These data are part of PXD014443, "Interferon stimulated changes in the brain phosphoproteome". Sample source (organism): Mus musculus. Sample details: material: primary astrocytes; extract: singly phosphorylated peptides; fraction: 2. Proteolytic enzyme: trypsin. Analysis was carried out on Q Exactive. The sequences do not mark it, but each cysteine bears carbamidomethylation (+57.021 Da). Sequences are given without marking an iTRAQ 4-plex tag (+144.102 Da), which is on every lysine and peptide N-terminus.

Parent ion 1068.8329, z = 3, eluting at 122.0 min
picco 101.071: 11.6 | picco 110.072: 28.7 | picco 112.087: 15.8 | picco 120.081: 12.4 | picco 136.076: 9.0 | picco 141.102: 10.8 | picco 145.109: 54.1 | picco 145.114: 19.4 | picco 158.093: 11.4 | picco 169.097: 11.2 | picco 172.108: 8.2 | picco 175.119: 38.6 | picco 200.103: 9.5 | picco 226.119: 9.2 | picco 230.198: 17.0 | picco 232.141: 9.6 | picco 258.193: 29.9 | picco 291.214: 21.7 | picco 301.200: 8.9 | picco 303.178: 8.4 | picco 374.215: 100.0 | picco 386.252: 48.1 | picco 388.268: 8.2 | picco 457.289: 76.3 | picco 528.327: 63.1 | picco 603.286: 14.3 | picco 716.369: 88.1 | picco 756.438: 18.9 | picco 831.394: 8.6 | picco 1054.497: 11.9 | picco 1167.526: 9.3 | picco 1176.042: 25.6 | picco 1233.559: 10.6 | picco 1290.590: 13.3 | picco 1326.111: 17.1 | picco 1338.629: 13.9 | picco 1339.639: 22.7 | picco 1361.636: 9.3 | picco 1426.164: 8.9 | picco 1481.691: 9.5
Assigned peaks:
175.12	y1
232.14	y2
303.18	y3
374.22	y4
603.29	y7
716.37	y8
831.39	y9
258.19	b1
386.25	b2
457.29	b3
528.33	b4
756.44	b6
158.09	y1-NH3
1338.63	y15-H3PO4
1054.50	y23-H3PO4++
1176.04	y25-H3PO4++
1233.56	y26-H3PO4++
230.20	a1
141.10	PA-CO internal
169.10	PA internal
172.11	QA-CO internal
200.10	QA internal
101.07	Q immonium
112.09	R-NH3 immonium
145.11	whole tag
1339.64	y15-H3PO4 isotope
Putative IDs:
* LQAALDNEAGGRPAMEPGNGS(+79.97)LDLGGDAAGR, probability 99%
Modifications: phosphorylation on S21 | Calculated mass: 3203.4789 Da | Cleavages seen: 12 of 30 | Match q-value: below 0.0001 | Protein match: Heterogeneous nuclear ribonucleoprotein U (Hnrnpu, Q8VEK3) | Taxon: Mus musculus | Residues whose order the peaks leave open: L5-D6, N7-L22, G25-D27